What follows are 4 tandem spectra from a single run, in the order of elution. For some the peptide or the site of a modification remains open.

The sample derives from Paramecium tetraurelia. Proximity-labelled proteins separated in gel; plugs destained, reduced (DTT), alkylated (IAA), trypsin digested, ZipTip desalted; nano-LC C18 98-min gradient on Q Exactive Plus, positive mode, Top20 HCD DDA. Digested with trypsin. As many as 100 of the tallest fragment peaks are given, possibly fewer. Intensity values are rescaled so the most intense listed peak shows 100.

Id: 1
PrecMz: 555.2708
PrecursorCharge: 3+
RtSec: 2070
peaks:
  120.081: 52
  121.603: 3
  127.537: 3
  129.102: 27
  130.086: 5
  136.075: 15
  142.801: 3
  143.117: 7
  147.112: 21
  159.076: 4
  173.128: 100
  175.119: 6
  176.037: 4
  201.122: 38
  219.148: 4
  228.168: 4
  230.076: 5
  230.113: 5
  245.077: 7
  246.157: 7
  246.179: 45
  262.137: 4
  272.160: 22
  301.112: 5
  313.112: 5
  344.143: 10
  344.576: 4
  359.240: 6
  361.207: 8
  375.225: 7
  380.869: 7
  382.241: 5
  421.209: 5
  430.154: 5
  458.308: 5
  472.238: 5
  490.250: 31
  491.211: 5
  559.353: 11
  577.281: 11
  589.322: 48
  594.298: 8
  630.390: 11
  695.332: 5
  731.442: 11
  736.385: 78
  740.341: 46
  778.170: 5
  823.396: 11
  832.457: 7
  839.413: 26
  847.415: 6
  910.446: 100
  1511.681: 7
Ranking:
* ANDEAGDGTTTATVLAR isolated at M+1 | highly likely, 90%
Fragment annotation: 175.12: y1, 246.16: y2, 301.11: b3, 359.24: y3, 430.15: b4, 458.31: y4, 559.35: y5, 630.39: y6, 731.44: y7

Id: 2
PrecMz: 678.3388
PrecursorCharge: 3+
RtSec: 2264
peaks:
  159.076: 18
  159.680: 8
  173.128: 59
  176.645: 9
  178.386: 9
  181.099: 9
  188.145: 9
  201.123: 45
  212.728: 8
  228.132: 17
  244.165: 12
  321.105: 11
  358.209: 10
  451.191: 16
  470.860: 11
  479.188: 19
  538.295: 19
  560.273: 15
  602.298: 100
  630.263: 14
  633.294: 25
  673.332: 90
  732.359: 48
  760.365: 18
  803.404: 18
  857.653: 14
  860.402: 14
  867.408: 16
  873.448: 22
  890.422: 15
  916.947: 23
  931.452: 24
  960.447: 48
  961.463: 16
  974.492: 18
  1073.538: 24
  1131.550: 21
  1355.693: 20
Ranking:
* VTPEDHPALLTE[Carbamidomethyl]APM[Oxidation]NPK | about even, 40%
* another sequence or form | about even, 60%
Fragment annotation: 173.13: a2, 201.12: b2, 244.17: y2, 358.21: y3, 479.19: internal PEDH, 538.30: y5-64, 602.30: y5, 673.33: y6, 916.95: y16^2, 960.45: y8, 1073.54: y9

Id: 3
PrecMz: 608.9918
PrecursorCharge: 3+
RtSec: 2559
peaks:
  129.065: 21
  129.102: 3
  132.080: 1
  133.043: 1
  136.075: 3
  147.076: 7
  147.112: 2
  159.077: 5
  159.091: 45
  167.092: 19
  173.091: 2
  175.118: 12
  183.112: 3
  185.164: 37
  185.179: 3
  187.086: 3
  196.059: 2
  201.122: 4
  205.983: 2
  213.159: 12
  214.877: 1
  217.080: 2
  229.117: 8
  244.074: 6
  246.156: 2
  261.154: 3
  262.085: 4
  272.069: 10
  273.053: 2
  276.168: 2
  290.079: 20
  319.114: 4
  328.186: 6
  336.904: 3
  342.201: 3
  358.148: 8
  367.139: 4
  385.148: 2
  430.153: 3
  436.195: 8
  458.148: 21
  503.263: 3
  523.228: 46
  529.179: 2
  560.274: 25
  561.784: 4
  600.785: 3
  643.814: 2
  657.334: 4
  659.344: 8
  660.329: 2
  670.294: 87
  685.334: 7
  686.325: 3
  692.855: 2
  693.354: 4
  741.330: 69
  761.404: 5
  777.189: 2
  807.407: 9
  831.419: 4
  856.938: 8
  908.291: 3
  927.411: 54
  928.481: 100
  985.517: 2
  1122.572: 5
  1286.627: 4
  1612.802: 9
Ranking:
* IVEVVYH[Carbamidomethyl]PSNNELVR | more likely than not, 75%
* another sequence or form | less likely, 25%
Fragment annotation: 136.08: imm. Y, 175.12: y1, 185.16: a2, 213.16: b2, 328.19: internal VEV, 342.20: b3, 561.78: y9^2, 692.86: y11^2, 928.48: y8, 1612.80: y13

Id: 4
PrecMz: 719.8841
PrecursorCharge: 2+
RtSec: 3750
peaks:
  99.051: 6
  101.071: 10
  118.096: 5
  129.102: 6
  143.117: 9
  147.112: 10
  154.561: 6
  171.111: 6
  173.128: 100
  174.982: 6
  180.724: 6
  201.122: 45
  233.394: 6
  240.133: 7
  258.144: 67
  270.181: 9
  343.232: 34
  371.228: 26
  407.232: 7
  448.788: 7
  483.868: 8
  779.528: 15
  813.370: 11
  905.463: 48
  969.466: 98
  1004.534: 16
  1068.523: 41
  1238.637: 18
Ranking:
* TVGLVGVDQYLM[Oxidation]K | almost certain, 99%
Fragment annotation: 101.07: imm. Q, 129.10: y1-18, 143.12: internal GL-28, 147.11: y1, 171.11: internal GL, 173.13: a2, 201.12: b2, 240.13: b3-18, 258.14: b3, 270.18: internal VGL, 343.23: a4, 371.23: b4, 407.23: y3, 813.37: y6, 905.46: y8-64, 969.47: y8, 1004.53: y9-64, 1068.52: y9, 1238.64: y11